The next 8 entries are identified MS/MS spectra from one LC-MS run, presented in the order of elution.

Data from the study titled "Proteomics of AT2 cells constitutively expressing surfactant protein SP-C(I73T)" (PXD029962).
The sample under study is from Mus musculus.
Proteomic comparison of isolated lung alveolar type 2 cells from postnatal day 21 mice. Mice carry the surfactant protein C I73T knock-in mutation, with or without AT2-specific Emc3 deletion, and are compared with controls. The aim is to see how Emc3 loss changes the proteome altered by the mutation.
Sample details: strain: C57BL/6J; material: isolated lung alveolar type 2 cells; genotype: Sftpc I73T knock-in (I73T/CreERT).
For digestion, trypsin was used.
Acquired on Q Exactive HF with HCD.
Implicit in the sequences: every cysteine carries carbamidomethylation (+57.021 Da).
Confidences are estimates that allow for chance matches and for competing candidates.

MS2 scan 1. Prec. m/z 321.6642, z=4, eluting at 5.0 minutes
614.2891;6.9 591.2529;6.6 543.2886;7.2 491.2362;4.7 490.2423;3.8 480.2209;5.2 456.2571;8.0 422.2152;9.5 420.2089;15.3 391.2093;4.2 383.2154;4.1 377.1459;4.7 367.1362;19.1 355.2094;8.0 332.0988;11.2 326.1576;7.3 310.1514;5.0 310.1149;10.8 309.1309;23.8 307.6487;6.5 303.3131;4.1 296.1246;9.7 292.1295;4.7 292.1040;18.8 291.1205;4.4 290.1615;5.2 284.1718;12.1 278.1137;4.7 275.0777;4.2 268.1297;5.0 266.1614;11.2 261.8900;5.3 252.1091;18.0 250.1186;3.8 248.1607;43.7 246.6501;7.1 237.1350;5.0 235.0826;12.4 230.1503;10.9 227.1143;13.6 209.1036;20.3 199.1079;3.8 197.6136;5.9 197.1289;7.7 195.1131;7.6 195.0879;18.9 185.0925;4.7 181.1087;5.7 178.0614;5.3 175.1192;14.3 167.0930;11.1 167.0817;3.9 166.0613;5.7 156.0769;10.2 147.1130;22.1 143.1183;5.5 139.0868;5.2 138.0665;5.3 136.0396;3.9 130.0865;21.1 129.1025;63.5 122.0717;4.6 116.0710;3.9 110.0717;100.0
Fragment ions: [(110.0717, "H immonium"), (116.0710, "y2-NH3 2+"), (129.1025, "y1-H2O"), (130.0865, "y1-NH3"), (147.1130, "y1"), (230.1503, "y2-H2O"), (248.1607, "y2"), (307.6487, "y6 2+"), (310.1149, "int(HGD)"), (367.1362, "int(GHGD)"), (420.2089, "y4"), (614.2891, "y6")]
Best hit: NEKGQLGHGDTK
Confidence: 0.90
Chemical formula: C52H86N18O20 | Protein's organism: Mus musculus
Likely also present: NHGISTAHK, charge 3, m/z 322.17; its peaks: b2 252.1091, y2 284.1718, b3 309.1309, y3 355.2094, b4 422.2152, y4 456.2571, y5 543.2886

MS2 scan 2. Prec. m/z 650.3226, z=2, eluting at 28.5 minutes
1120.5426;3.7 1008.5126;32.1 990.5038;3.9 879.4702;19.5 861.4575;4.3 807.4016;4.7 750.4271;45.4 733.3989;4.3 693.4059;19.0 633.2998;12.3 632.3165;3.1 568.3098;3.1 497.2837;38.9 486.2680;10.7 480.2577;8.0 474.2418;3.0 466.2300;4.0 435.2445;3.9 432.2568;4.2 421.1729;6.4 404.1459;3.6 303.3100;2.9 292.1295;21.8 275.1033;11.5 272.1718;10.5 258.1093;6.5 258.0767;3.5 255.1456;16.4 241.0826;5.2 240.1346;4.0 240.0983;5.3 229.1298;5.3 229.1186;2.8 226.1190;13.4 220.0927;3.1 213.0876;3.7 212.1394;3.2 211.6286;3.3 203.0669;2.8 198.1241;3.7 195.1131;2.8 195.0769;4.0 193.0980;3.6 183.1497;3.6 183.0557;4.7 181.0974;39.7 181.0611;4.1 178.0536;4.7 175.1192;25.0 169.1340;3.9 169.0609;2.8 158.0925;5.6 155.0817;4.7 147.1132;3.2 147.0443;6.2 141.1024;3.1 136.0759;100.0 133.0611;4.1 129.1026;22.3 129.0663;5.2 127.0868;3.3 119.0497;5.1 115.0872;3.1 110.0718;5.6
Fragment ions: [(127.0868, "int(GP-CO)"), (136.0759, "Y immonium"), (155.0817, "int(GP)"), (158.0925, "y1-NH3"), (175.1192, "y1"), (198.1241, "int(PQ-CO)"), (226.1190, "int(PQ)"), (240.0983, "int(QE-H2O)"), (255.1456, "y2-NH3"), (258.1093, "int(QE)"), (272.1718, "y2"), (275.1033, "b2-NH3"), (292.1295, "b2"), (404.1459, "b3-NH3"), (421.1729, "b3"), (480.2577, "y4-NH3"), (497.2837, "y4"), (693.4059, "y6"), (733.3989, "y7-NH3"), (750.4271, "y7"), (861.4575, "y8-H2O"), (879.4702, "y8"), (990.5038, "y9-H2O"), (1008.5126, "y9")]
Best hit: YQEEGPVPQPR
Confidence: 0.99
Chemical formula: C57H86N16O19 | Protein's organism: Mus musculus

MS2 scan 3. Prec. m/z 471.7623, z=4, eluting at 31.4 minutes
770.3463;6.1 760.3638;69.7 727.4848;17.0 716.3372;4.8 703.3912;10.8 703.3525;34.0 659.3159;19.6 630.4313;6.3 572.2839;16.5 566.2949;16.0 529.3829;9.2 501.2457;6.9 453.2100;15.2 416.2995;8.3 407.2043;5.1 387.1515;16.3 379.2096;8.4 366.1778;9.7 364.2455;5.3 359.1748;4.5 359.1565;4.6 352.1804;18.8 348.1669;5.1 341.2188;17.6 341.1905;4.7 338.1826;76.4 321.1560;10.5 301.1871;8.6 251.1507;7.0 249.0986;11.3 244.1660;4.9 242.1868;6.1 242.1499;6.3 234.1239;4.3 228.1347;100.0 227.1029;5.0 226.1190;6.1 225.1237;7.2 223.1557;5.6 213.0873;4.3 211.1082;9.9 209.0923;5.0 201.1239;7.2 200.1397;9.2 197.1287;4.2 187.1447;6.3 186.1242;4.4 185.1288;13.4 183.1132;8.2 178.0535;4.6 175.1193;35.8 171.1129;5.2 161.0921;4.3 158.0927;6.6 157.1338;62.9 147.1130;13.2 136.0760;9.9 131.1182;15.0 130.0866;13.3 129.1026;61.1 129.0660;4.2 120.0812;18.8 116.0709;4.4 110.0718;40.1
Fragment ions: [(157.1338, "a2"), (158.0927, "y1-NH3"), (175.1193, "y1"), (185.1288, "b2"), (200.1397, "y3-NH3 2+"), (364.2455, "y6 2+"), (416.2995, "y3"), (529.3829, "y4"), (630.4313, "y5"), (727.4848, "y6")]
Best hit: ALQEQGGKTEDPTLLKR
Confidence: 0.90
Chemical formula: C80H138N24O28 | Protein's organism: Mus musculus

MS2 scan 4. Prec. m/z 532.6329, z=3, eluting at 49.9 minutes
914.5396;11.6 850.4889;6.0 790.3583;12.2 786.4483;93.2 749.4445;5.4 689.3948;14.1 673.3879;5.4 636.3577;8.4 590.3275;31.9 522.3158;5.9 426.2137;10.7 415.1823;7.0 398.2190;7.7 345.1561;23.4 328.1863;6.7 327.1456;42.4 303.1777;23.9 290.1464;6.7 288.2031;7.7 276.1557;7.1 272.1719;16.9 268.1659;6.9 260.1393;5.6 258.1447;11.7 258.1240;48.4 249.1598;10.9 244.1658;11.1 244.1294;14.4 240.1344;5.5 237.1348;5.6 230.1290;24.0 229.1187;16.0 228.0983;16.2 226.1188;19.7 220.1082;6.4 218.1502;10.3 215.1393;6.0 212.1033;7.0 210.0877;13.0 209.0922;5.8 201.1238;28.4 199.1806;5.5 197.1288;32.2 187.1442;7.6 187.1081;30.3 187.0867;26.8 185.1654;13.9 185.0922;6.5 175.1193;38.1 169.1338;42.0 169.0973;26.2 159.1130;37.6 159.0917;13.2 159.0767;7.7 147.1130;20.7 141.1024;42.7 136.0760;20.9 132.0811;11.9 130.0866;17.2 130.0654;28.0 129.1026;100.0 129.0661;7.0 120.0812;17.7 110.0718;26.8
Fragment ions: [(141.1024, "a2"), (169.0973, "b2"), (175.1193, "y1"), (268.1659, "b3"), (288.2031, "y2"), (328.1863, "int(VID)"), (415.1823, "int(IDAD)"), (590.3275, "y5"), (689.3948, "y6"), (786.4483, "y7"), (914.5396, "y8")]
Best hit: APVIDADKPVSSQLR
Confidence: 0.99
Chemical formula: C69H118N20O23 | Protein's organism: Mus musculus

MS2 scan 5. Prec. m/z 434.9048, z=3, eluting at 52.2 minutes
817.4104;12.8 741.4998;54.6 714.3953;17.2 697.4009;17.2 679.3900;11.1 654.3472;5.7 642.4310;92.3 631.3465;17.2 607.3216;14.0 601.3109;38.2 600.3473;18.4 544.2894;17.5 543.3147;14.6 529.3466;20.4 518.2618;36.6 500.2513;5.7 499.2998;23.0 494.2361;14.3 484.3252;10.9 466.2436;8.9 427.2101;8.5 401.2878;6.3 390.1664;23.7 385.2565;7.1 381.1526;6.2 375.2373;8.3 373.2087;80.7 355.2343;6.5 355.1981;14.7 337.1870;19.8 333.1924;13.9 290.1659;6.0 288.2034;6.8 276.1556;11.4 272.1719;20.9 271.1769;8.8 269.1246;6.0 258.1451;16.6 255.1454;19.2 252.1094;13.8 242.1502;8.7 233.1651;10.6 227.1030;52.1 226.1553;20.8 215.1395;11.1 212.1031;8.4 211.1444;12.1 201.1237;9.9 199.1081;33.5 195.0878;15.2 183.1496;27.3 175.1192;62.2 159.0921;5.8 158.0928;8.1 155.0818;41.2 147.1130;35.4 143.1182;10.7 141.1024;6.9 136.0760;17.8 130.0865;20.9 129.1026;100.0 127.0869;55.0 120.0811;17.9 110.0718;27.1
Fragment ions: [(129.1026, "y1-H2O"), (130.0865, "y1-NH3"), (136.0760, "Y immonium"), (147.1130, "y1"), (226.1553, "b2"), (258.1451, "y2-H2O"), (276.1556, "y2"), (337.1870, "b3-H2O"), (355.1981, "b3"), (373.2087, "y3"), (390.1664, "int(PEY)"), (466.2436, "y8-NH3 2+"), (500.2513, "b4-H2O"), (518.2618, "b4"), (543.3147, "y5"), (631.3465, "b5"), (654.3472, "y6-H2O"), (817.4104, "b7")]
Best hit: KPEYLEGLPEK
Confidence: 0.99
Chemical formula: C60H95N13O19
Likely also present: LEGHGLPTNLPR, charge 3, m/z 435.24; its peaks: y1 175.1192, y2 272.1719, y3 385.2565, b5 494.2361, y4 499.2998, y5 600.3473, b6 607.3216, y6 697.4009

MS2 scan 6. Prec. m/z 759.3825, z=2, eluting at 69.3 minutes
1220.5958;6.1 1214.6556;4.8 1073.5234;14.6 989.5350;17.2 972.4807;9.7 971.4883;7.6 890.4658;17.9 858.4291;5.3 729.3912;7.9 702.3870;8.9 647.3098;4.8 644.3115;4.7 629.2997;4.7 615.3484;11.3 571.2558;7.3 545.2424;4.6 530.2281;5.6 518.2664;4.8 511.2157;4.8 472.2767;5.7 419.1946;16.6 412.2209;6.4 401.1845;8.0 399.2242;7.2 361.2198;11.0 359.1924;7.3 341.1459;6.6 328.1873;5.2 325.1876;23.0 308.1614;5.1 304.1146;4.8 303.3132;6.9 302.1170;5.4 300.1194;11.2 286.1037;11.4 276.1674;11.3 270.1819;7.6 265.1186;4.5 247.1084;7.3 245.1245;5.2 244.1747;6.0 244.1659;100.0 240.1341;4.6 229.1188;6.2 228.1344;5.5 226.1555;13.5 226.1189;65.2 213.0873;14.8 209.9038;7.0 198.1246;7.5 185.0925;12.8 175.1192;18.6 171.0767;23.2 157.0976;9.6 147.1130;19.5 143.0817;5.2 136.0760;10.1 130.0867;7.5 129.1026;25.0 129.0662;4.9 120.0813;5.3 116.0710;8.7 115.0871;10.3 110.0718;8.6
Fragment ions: [(129.1026, "y1-H2O"), (130.0867, "y1-NH3"), (147.1130, "y1"), (171.0767, "b2-H2O"), (226.1555, "y2-H2O"), (244.1659, "y2"), (286.1037, "b3-H2O"), (304.1146, "b3"), (325.1876, "int(PQV)"), (328.1873, "int(VLD)"), (341.1459, "int(DPQ)"), (359.1924, "y3"), (412.2209, "int(PQVS)"), (419.1946, "int(VSTM)"), (472.2767, "y4"), (511.2157, "b5-H2O"), (644.3115, "int(PQVSTM)"), (702.3870, "y6"), (890.4658, "y8"), (989.5350, "y9"), (1214.6556, "y11")]
Best hit: STDPQVSTMVLDPK
Confidence: 0.99
Chemical formula: C64H108N16O24S | Protein's organism: Mus musculus
Likely also present: SPDFTNENPLETR, charge 2, m/z 760.36; its peaks: y1 175.1192, b2 185.0925, y2 276.1674, b3 300.1194, y5 615.3484, y6 729.3912, y7 858.4291, y8 972.4807, y9 1073.5234, y10 1220.5958

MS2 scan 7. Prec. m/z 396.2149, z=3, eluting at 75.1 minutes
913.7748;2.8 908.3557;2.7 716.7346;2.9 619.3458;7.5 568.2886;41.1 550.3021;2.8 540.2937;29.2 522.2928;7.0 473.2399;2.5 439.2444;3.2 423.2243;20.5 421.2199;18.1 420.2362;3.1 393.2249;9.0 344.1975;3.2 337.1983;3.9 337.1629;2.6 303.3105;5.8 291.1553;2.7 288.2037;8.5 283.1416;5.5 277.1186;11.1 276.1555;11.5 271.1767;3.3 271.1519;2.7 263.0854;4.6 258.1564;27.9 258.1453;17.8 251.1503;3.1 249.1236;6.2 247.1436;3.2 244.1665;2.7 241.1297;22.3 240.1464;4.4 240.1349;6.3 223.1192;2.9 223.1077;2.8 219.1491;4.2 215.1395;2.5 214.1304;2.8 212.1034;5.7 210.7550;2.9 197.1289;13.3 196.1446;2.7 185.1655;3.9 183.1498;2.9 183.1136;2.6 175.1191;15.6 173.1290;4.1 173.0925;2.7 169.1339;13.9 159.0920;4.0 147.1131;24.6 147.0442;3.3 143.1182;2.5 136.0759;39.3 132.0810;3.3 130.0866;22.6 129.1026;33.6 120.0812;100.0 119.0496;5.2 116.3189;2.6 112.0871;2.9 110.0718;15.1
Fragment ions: [(112.0871, "R-NH3 immonium"), (120.0812, "F immonium"), (129.1026, "y1-H2O"), (130.0866, "y1-NH3"), (136.0759, "Y immonium"), (147.1131, "y1"), (169.1339, "int(PV-CO)"), (197.1289, "int(PV)"), (219.1491, "int(VF-CO)"), (240.1464, "b2-H2O"), (241.1297, "b2-NH3"), (247.1436, "int(VF)"), (249.1236, "int(FE-CO)"), (258.1453, "y2-H2O"), (258.1564, "b2"), (276.1555, "y2"), (277.1186, "int(FE)"), (344.1975, "int(FPV)"), (393.2249, "a3"), (421.2199, "b3"), (423.2243, "y3"), (473.2399, "int(PVFE)"), (522.2928, "y4"), (540.2937, "a4"), (568.2886, "b4"), (619.3458, "y5")]
Best hit: TRYFPVFEK
Confidence: 0.99
Chemical formula: C58H83N13O14 | Protein's organism: Mus musculus

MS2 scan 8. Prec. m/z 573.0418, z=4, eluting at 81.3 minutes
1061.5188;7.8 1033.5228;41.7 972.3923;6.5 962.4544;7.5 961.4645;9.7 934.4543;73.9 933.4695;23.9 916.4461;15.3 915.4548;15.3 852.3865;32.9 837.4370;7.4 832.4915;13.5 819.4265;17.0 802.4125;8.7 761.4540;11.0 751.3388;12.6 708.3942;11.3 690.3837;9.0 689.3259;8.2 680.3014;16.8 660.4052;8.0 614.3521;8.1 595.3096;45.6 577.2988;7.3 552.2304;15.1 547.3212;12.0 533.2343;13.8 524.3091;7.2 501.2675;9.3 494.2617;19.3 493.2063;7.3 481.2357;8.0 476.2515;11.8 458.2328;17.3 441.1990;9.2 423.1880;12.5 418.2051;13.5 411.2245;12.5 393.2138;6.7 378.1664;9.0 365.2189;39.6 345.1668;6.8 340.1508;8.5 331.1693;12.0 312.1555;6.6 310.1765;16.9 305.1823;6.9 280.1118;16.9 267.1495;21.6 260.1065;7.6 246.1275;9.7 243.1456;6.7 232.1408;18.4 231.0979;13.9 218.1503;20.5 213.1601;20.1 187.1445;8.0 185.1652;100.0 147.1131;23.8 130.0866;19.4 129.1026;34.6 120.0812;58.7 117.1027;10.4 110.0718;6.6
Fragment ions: [(110.0718, "H immonium"), (129.1026, "y1-H2O"), (130.0866, "y1-NH3"), (147.1131, "y1"), (260.1065, "b2"), (305.1823, "y3"), (547.3212, "y5"), (660.4052, "y6"), (761.4540, "y7"), (832.4915, "y8")]
Best hit: VCIDSEHSSDTLLATLNKTGK
Confidence: 0.90
Chemical formula: C95H161N27O36S | Protein's organism: Mus musculus